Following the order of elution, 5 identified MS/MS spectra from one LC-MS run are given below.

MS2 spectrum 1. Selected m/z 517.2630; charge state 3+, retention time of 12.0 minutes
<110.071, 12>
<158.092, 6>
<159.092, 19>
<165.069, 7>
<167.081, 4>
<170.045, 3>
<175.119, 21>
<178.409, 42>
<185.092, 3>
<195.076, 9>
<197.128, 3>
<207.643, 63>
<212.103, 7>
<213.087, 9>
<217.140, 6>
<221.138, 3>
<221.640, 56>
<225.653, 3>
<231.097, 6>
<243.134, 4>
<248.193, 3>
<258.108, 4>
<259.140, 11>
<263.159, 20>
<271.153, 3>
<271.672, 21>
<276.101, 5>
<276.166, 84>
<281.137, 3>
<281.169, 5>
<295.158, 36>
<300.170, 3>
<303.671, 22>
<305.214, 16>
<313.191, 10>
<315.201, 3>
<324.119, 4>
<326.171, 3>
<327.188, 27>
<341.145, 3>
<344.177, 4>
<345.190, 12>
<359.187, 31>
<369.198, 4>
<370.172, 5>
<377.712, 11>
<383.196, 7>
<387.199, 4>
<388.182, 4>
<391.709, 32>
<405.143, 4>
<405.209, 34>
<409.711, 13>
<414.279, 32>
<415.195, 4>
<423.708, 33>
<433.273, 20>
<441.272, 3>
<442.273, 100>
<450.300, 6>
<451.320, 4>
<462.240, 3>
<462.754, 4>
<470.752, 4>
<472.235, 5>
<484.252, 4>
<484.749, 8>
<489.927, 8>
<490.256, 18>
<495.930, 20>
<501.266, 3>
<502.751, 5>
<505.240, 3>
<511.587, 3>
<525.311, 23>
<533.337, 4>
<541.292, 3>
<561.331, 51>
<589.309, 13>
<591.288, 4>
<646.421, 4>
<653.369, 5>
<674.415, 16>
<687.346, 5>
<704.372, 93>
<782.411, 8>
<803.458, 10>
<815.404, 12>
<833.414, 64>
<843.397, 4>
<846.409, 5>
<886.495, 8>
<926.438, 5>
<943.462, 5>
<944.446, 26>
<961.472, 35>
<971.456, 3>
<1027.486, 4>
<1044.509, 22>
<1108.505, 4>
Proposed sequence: [TMTpro]-HM[Oxidation]QEWLETR
Reliability: secure
Molecular formula: C61[13C]7H105N17[15N]2O20S
Calculated mass: 1548.7680 Da
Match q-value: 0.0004
Residues the ladder does not order: W5-L6
Marked peaks: 175.119 is y1+ | 276.166 is y2+ | 405.209 is y3+ | 704.372 is y5+ | 833.414 is y6+ | 961.472 is y7+ | 1108.505 is y8+ | 370.172 is y8+++ | 442.273 is b1+ | 221.640 is b1++ | 589.309 is b2+ | 295.158 is b2++ | 359.187 is b3++ | 846.409 is b4+ | 423.708 is b4++ | 158.092 is y1-NH3+ | 259.140 is y2-NH3+ | 387.199 is y3-H2O+ | 388.182 is y3-NH3+ | 501.266 is y4-NH3+ | 687.346 is y5-NH3+ | 344.177 is y5-NH3++ | 815.404 is y6-H2O+ | 943.462 is y7-H2O+ | 944.446 is y7-NH3+ | 472.235 is y7-H2O++ | 1044.509 is y8-CH4SO+ | 525.311 is b2-CH4SO+ | 653.369 is b3-CH4SO+ | 782.411 is b4-CH4SO+ | 415.195 is b4-NH3++ | 414.279 is a1+ | 495.930 is p-CH4SO+++ | 511.587 is p-NH3+++ | 213.087 is int(ET-H2O) | 231.097 is int(ET) | 243.134 is int(LE) | 258.108 is int(QE) | 276.101 is int(M[Oxidation]Q) | 300.170 is int(WL) | 405.143 is int(M[Oxidation]QE) | 110.071 is imm H | 159.092 is imm W | 305.214 is whole tag

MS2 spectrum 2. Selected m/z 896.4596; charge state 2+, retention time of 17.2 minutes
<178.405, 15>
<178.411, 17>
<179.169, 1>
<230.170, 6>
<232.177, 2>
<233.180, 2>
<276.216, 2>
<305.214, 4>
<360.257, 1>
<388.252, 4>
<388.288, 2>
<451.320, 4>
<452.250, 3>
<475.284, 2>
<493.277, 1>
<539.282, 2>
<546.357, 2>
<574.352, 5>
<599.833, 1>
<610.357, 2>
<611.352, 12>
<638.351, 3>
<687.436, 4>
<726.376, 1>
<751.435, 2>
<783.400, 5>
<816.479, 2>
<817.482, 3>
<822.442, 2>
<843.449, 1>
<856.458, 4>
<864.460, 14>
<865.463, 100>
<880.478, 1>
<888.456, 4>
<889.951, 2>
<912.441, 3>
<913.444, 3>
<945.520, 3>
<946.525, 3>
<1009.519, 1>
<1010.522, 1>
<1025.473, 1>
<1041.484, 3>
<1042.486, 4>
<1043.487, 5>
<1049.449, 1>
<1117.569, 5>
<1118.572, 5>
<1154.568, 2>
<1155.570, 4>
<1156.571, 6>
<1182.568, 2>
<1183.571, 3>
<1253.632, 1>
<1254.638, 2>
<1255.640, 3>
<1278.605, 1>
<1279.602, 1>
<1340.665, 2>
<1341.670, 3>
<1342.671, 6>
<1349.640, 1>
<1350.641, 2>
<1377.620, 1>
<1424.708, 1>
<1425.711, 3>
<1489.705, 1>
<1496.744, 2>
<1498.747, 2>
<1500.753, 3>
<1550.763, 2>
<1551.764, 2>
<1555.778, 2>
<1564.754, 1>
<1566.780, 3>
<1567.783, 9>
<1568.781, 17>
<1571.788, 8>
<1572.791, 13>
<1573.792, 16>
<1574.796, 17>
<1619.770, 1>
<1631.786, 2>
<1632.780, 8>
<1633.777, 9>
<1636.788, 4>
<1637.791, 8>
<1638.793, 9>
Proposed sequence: [TMTpro]-M[Oxidation]SVIEEGDC[Carbamidomethyl]K[TMTpro]
Reliability: probable
Molecular formula: C62[13C]14H128N14[15N]4O26S2
Calculated mass: 1790.9040 Da
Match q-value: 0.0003
Residues the ladder does not order: none
Marked peaks: 451.320 is y1+ | 611.352 is y2+ | 726.376 is y3+ | 783.400 is y4+ | 912.441 is y5+ | 1041.484 is y6+ | 1154.568 is y7+ | 1253.632 is y8+ | 1340.665 is y9+ | 452.250 is b1+ | 539.282 is b2+ | 638.351 is b3+ | 751.435 is b4+ | 880.478 is b5+ | 1009.519 is b6+ | 475.284 is b2-CH4SO+ | 574.352 is b3-CH4SO+ | 687.436 is b4-CH4SO+ | 816.479 is b5-CH4SO+ | 945.520 is b6-CH4SO+ | 1117.569 is b8-CH4SO+ | 610.357 is a3+ | 864.460 is p-CH4SO++ | 305.214 is whole tag | 913.444 is y5+ isotope | 946.525 is b6-CH4SO+ isotope | 1010.522 is b6+ isotope | 1042.486 is y6+ isotope | 1118.572 is b8-CH4SO+ isotope | 1341.670 is y9+ isotope

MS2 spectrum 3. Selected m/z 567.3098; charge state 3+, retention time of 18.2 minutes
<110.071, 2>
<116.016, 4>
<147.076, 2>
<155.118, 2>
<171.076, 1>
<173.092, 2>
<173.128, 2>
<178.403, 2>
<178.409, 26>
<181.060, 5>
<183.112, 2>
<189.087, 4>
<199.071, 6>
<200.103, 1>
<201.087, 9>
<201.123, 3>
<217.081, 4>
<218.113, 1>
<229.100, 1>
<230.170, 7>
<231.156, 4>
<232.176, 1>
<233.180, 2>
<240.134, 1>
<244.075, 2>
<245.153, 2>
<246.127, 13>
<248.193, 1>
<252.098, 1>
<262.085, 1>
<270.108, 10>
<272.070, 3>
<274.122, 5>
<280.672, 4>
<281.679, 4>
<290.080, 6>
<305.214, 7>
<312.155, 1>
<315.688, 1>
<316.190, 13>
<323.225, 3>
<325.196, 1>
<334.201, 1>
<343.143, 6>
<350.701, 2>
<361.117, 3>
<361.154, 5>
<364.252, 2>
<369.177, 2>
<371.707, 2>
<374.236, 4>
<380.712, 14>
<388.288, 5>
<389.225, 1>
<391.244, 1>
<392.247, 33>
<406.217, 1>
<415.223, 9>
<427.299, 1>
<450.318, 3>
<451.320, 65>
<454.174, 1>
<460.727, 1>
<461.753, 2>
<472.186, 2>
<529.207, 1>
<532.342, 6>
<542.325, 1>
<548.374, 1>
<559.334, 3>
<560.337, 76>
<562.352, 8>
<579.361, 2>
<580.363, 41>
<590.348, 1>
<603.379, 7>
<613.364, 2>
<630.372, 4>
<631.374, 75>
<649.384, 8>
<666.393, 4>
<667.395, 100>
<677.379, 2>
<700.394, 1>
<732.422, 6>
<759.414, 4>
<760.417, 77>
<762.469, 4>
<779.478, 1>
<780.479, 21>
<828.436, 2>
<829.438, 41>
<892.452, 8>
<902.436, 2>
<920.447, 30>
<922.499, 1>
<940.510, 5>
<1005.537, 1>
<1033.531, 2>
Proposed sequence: [TMTpro]-SPAAEC[Carbamidomethyl]LSEK[TMTpro]
Reliability: secure
Molecular formula: C60[13C]14H124N14[15N]4O24S
Calculated mass: 1698.9108 Da
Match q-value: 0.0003
Residues the ladder does not order: P2-A3
Marked peaks: 451.320 is y1+ | 580.363 is y2+ | 667.395 is y3+ | 334.201 is y3++ | 780.479 is y4+ | 940.510 is y5+ | 392.247 is b1+ | 560.337 is b3+ | 631.374 is b4+ | 760.417 is b5+ | 920.447 is b6+ | 1033.531 is b7+ | 562.352 is y2-H2O+ | 281.679 is y2-H2O++ | 649.384 is y3-H2O+ | 325.196 is y3-H2O++ | 762.469 is y4-H2O+ | 922.499 is y5-H2O+ | 461.753 is y5-H2O++ | 542.325 is b3-H2O+ | 613.364 is b4-H2O+ | 902.436 is b6-H2O+ | 364.252 is a1+ | 532.342 is a3+ | 603.379 is a4+ | 732.422 is a5+ | 892.452 is a6+ | 1005.537 is a7+ | 173.092 is int(AE-CO) | 173.128 is int(LS-CO) | 183.112 is int(LS-H2O) | 189.087 is int(SE-CO) | 199.071 is int(SE-H2O) | 201.087 is int(AE) | 201.123 is int(LS) | 217.081 is int(SE) | 240.134 is int(PAA) | 246.127 is int(C[Carbamidomethyl]L-CO) | 262.085 is int(EC[Carbamidomethyl]-CO) | 272.070 is int(EC[Carbamidomethyl]-H2O) | 274.122 is int(C[Carbamidomethyl]L) | 290.080 is int(EC[Carbamidomethyl]) | 343.143 is int(C[Carbamidomethyl]LS-H2O) | 361.117 is int(AEC[Carbamidomethyl]) | 361.154 is int(C[Carbamidomethyl]LS) | 369.177 is int(PAAE) | 529.207 is int(PAAEC[Carbamidomethyl]) | 305.214 is whole tag

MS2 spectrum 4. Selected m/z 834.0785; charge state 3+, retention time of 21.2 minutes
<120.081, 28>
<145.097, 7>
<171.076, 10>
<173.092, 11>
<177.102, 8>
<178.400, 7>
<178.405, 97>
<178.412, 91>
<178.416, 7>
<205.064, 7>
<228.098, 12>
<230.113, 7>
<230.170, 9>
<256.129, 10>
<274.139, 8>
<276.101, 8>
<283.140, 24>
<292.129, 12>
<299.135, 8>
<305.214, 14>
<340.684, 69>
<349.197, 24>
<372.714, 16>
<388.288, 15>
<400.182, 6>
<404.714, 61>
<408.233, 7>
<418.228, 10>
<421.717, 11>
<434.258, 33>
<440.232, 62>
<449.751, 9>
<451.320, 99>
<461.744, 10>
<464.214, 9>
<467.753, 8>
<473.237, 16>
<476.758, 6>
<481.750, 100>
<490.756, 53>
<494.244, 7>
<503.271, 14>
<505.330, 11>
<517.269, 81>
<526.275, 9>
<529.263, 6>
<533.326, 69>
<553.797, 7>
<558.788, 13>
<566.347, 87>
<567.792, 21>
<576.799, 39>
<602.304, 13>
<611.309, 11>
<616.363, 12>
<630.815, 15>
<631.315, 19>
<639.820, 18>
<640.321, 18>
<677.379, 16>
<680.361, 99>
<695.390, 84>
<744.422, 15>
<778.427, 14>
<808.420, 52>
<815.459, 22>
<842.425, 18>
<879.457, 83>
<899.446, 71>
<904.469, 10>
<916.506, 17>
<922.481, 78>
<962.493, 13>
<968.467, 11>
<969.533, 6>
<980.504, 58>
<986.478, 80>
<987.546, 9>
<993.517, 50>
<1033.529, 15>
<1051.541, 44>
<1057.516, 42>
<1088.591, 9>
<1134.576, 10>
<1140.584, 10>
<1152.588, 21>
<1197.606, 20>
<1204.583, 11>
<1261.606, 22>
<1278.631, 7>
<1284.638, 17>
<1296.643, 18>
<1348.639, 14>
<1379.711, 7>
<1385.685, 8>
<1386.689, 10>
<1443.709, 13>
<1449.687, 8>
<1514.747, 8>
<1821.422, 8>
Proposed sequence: [TMTpro]-EVM[Oxidation]QATATSGFASGM[Oxidation]EDK[TMTpro]
Reliability: secure
Molecular formula: C92[13C]14H172N22[15N]4O38S2
Calculated mass: 2499.2118 Da
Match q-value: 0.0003
Residues the ladder does not order: none
Marked peaks: 451.320 is y1+ | 566.347 is y2+ | 695.390 is y3+ | 842.425 is y4+ | 421.717 is y4++ | 899.446 is y5+ | 986.478 is y6+ | 1057.516 is y7+ | 529.263 is y7++ | 1204.583 is y8+ | 1261.606 is y9+ | 1348.639 is y10+ | 1449.687 is y11+ | 434.258 is b1+ | 533.326 is b2+ | 680.361 is b3+ | 808.420 is b4+ | 879.457 is b5+ | 980.504 is b6+ | 1051.541 is b7+ | 1152.588 is b8+ | 1296.643 is b10+ | 1443.709 is b11+ | 1514.747 is b12+ | 677.379 is y3-H2O+ | 778.427 is y4-CH4SO+ | 922.481 is y6-CH4SO+ | 968.467 is y6-H2O+ | 993.517 is y7-CH4SO+ | 1140.584 is y8-CH4SO+ | 1197.606 is y9-CH4SO+ | 1284.638 is y10-CH4SO+ | 1385.685 is y11-CH4SO+ | 616.363 is b3-CH4SO+ | 744.422 is b4-CH4SO+ | 815.459 is b5-CH4SO+ | 916.506 is b6-CH4SO+ | 962.493 is b6-H2O+ | 987.546 is b7-CH4SO+ | 1033.529 is b7-H2O+ | 1088.591 is b8-CH4SO+ | 1134.576 is b8-H2O+ | 1278.631 is b10-H2O+ | 1379.711 is b11-CH4SO+ | 505.330 is a2+ | 145.097 is int(AT-CO) | 173.092 is int(AT) | 205.064 is int(GM[Oxidation]) | 256.129 is int(TAT-H2O) | 274.139 is int(TAT) | 276.101 is int(M[Oxidation]Q) | 292.129 is int(SGF) | 120.081 is imm F | 305.214 is whole tag | 1386.689 is y11-CH4SO+ isotope

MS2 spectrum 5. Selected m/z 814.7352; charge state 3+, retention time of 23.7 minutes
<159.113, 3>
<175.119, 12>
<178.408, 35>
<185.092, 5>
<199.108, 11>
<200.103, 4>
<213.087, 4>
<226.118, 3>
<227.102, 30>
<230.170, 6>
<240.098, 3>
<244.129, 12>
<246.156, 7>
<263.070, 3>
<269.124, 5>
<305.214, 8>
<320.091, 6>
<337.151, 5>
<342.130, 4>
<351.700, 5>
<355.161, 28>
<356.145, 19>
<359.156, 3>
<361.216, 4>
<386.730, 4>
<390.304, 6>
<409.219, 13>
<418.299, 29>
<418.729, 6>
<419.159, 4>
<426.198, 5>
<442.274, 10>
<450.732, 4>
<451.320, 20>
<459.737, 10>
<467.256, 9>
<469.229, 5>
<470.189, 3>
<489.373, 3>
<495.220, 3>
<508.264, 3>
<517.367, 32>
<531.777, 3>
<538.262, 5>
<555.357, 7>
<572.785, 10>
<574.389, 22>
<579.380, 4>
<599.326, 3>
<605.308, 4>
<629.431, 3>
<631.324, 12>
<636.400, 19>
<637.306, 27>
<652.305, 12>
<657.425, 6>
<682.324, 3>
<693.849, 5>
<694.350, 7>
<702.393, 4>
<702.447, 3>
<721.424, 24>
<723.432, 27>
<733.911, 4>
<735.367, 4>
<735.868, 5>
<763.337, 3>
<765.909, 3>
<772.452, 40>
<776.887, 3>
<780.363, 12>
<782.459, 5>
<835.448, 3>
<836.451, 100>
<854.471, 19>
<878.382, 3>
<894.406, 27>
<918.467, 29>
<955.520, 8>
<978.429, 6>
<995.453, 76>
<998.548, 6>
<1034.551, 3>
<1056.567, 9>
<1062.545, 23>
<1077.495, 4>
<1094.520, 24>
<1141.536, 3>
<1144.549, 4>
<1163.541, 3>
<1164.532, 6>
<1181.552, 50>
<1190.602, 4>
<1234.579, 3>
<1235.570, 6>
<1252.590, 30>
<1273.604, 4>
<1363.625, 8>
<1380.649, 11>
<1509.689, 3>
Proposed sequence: [TMTpro]-LVGM[Oxidation]DPEQASVTNQNEYAR
Reliability: secure
Molecular formula: C96[13C]7H165N27[15N]2O37S
Calculated mass: 2441.1817 Da
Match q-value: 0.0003
Residues the ladder does not order: none
Marked peaks: 175.119 is y1+ | 246.156 is y2+ | 409.219 is y3+ | 538.262 is y4+ | 652.305 is y5+ | 780.363 is y6+ | 894.406 is y7+ | 995.453 is y8+ | 1094.520 is y9+ | 1181.552 is y10+ | 1252.590 is y11+ | 1380.649 is y12+ | 1509.689 is y13+ | 418.299 is b1+ | 517.367 is b2+ | 574.389 is b3+ | 721.424 is b4+ | 836.451 is b5+ | 1062.545 is b7+ | 1190.602 is b8+ | 763.337 is y6-NH3+ | 978.429 is y8-NH3+ | 1077.495 is y9-NH3+ | 1163.541 is y10-H2O+ | 1164.532 is y10-NH3+ | 1234.579 is y11-H2O+ | 1235.570 is y11-NH3+ | 1363.625 is y12-NH3+ | 657.425 is b4-CH4SO+ | 772.452 is b5-CH4SO+ | 998.548 is b7-CH4SO+ | 390.304 is a1+ | 489.373 is a2+ | 1034.551 is a7+ | 185.092 is int(DP-CO) | 199.108 is int(PE-CO) | 200.103 is int(QA) | 213.087 is int(DP) | 227.102 is int(PE) | 263.070 is int(M[Oxidation]D) | 320.091 is int(GM[Oxidation]D) | 337.151 is int(PEQ-H2O) | 342.130 is int(DPE) | 355.161 is int(PEQ) | 419.159 is int(VGM[Oxidation]D) | 426.198 is int(PEQA) | 470.189 is int(DPEQ) | 305.214 is whole tag

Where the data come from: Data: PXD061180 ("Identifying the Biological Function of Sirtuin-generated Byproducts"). The sample was prepared from Homo sapiens. Sample conditions: strain: HCT116; material: cell lysate; extract: soluble fraction after 48-58 °C heat gradient; multiplexed treatments: water control, O-acetyl-ADP-ribose, ADP-ribose, nicotinamide, NAD, AMP (1 mM each). Protease used: trypsin. Setup: Orbitrap Fusion Lumos, HCD.